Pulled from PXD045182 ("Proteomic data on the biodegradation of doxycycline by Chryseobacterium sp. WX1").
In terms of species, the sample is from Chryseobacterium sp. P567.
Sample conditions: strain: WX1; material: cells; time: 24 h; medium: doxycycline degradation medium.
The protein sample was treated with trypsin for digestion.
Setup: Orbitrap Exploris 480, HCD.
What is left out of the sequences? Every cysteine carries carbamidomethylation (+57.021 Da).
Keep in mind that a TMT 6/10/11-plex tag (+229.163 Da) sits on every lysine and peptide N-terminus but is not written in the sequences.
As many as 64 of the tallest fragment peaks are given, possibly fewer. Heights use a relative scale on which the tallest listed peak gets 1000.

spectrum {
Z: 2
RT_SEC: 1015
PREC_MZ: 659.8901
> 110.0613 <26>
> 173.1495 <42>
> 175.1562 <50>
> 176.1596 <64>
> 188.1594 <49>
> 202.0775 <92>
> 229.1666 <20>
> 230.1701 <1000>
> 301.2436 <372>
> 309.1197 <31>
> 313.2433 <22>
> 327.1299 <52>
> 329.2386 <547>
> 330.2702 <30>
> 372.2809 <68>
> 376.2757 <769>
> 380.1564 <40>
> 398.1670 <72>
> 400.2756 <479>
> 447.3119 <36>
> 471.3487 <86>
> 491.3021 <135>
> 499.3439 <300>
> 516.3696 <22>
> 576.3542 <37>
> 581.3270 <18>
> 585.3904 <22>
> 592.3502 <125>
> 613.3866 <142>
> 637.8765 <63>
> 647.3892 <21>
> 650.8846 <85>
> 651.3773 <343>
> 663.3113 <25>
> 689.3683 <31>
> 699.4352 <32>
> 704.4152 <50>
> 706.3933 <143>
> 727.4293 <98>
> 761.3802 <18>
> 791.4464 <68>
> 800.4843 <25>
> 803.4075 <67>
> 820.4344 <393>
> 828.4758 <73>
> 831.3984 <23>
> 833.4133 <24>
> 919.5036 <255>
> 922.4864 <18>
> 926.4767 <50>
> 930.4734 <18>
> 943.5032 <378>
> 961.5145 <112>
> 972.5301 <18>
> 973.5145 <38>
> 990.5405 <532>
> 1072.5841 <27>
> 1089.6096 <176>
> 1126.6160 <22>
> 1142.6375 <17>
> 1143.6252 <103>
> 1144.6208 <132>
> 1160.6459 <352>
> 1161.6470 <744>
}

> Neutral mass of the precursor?
By the relation M = (m/z − 1.00728) × 2, M is 1317.766 Da.

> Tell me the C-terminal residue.
Lysine, symbol K.

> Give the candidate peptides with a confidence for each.
VAVNNTDK
P(correct): 99%

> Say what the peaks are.
376.2757  y1
491.3021  y2
592.3502  y3
706.3933  y4
820.4344  y5
919.5036  y6
990.5405  y7
329.2386  b1
400.2756  b2
499.3439  b3
613.3866  b4
727.4293  b5
828.4758  b6
943.5032  b7
689.3683  y4-NH3
803.4075  y5-NH3
972.5301  y7-H2O
973.5145  y7-NH3
926.4767  b7-NH3
301.2436  a1
372.2809  a2
471.3487  a3
585.3904  a4
699.4352  a5
800.4843  a6
650.8846  precursor-H2O²⁺
651.3773  precursor-NH3²⁺
230.1701  tag ion

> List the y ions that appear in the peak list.
y1, y2, y3, y4, y5, y6 and y7.

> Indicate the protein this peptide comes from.
M13 family peptidase (EU348_16580, A0A411DQR6, Chryseobacterium indologenes), residues 29 to 36.

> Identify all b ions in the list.
b1, b2, b3, b4, b5, b6 and b7.

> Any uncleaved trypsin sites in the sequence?
None were missed.